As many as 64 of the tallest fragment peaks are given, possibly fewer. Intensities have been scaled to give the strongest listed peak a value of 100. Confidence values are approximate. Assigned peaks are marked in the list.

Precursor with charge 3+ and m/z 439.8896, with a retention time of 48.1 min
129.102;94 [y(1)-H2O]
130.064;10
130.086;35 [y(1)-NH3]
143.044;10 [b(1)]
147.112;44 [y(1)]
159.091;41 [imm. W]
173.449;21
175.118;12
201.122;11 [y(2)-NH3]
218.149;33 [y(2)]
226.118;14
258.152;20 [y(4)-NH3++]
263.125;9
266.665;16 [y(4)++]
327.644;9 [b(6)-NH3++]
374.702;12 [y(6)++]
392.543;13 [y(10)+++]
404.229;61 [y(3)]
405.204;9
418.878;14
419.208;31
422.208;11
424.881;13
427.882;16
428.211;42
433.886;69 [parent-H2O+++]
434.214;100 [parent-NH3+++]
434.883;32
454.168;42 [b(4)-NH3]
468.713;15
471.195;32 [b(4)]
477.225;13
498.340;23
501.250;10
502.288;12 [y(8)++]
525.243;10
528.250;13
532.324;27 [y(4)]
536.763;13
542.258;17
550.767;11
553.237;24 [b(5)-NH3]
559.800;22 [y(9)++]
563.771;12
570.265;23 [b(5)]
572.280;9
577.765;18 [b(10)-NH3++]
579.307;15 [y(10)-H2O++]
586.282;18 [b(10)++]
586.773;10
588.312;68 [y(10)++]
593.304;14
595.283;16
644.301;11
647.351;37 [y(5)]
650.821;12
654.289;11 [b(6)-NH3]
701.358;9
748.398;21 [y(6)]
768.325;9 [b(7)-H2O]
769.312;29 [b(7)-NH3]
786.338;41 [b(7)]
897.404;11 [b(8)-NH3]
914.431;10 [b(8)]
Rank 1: [Formyl]-NGDRVTDKWAK [85%]; or none of these [15%]
Precursor error: -0.3 ppm
Cleavages seen: 10 of 10
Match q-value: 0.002
Precursor neutral mass: 1316.647 Da
Residues the ladder does not order: none

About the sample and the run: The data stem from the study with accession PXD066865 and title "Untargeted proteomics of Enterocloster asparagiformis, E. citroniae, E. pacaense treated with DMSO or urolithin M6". Proteolytic enzyme: trypsin. Acquisition instrument: Orbitrap Fusion.